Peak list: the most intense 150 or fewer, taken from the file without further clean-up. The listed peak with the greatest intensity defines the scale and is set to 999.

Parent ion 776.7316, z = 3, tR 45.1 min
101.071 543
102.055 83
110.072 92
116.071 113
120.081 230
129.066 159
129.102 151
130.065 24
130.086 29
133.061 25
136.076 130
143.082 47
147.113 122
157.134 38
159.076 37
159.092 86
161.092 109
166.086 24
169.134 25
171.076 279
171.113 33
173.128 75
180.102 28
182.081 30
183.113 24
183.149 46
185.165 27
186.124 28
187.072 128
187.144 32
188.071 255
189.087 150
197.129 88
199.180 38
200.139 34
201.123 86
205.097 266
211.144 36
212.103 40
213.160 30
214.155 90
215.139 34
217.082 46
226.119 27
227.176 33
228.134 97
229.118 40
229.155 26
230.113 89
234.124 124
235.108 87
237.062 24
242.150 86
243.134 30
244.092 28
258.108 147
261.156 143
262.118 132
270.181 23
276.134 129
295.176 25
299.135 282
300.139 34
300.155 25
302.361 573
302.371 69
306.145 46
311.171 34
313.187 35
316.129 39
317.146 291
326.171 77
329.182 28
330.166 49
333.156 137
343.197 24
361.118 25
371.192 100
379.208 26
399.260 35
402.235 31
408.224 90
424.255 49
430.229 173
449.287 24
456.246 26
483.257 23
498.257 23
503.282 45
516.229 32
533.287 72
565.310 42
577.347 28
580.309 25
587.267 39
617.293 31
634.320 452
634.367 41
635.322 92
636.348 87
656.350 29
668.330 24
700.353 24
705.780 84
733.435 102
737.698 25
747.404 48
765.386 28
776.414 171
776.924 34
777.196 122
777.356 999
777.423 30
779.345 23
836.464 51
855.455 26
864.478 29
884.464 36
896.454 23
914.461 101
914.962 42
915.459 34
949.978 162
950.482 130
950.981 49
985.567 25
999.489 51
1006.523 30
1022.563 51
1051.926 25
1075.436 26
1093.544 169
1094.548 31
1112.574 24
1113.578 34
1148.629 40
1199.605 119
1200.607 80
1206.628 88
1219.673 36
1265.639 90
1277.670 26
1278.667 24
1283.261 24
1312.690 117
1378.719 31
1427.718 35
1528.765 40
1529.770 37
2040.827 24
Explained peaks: [(147.113, "y1+"), (261.156, "y2+"), (408.224, "y3+"), (634.320, "y5+"), (747.404, "y6+"), (884.464, "y7+"), (999.489, "y8+"), (1112.574, "y9+"), (1199.605, "y10+"), (1312.690, "y11+"), (1427.718, "y12+"), (1528.765, "y13+"), (914.461, "y16++"), (949.978, "y17++"), (1006.523, "y18++"), (189.087, "b2+"), (317.146, "b3+"), (430.229, "b4+"), (896.454, "b17++"), (129.102, "y1-H2O+"), (130.086, "y1-NH3+"), (617.293, "y5-NH3+"), (171.076, "b2-H2O+"), (299.135, "b3-H2O+"), (483.257, "b5-H2O+"), (161.092, "a2+"), (402.235, "a4+"), (242.150, "IAG internal"), (258.108, "AGE internal"), (300.155, "GEI internal"), (313.187, "QIA internal"), (330.166, "ITD internal"), (343.197, "TQI internal"), (371.192, "IAGE internal"), (101.071, "immonium Q"), (102.055, "immonium E"), (110.072, "immonium H"), (120.081, "immonium F"), (300.139, "b3-H2O+ M+1"), (635.322, "y5+ M+1"), (914.962, "y16++ M+1"), (915.459, "y16++ M+2"), (950.482, "y17++ M+1"), (950.981, "y17++ M+2"), (1200.607, "y10+ M+1"), (1529.770, "y13+ M+1")]
Putative peptide: STQIAGEITDLSLDHLPEFNK, probability 99%
Mods: none
Molecular formula: C102H162N26O36
Calculated monoisotopic mass: 2327.1645 Da
Explained intensity: 41%
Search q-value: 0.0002
Termini: one end was not made by the enzyme

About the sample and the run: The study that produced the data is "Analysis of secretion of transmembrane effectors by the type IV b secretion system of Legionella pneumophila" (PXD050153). Species of origin: Legionella pneumophila. Enzymatic digestion was performed using trypsin. The spectra come from Q Exactive, and fragmentation was by HCD.